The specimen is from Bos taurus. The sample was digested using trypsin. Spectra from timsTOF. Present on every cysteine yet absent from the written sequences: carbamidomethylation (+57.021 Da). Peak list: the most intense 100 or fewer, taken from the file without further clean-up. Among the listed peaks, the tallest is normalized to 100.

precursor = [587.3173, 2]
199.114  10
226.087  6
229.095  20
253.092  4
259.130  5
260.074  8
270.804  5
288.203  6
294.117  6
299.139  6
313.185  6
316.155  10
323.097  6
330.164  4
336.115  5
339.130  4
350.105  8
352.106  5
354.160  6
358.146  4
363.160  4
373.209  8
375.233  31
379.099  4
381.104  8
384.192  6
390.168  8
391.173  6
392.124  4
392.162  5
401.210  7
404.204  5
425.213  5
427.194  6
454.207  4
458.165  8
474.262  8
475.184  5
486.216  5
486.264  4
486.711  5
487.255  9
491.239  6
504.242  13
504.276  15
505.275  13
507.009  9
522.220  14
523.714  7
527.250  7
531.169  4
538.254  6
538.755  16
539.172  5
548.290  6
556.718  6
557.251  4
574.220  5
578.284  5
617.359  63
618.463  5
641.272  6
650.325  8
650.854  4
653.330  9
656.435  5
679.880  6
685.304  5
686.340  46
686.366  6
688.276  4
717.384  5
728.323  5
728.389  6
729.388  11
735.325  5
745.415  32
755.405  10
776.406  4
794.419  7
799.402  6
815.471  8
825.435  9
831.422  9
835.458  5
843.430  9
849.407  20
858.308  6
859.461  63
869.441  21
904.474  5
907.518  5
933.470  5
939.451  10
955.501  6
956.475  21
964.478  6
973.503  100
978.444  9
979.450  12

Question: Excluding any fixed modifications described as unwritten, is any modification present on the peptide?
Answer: No, none to report.

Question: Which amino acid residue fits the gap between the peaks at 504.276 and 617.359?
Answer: The peaks are 113.083 apart, matching leucine or isoleucine (L/I) with residue mass 113.084.

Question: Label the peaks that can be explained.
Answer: y2 +LR 288.203, y3 +S 375.233, y4 +E 504.276, y5 +I 617.359, y6 +Q 745.415, y6^2+ 373.209, y7 +N 859.461, y8 +N 973.503, y8^2+ 487.255, y4-18 486.264, y6-17 728.389, y8-18 955.501, y8-17 956.475, b6-17 653.330, internal IES 330.164

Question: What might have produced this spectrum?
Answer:
* SLNNQIESLR: firm, 99%

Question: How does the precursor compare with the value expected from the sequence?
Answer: Against the calculated m/z of 587.3148, the error is +4.3 ppm.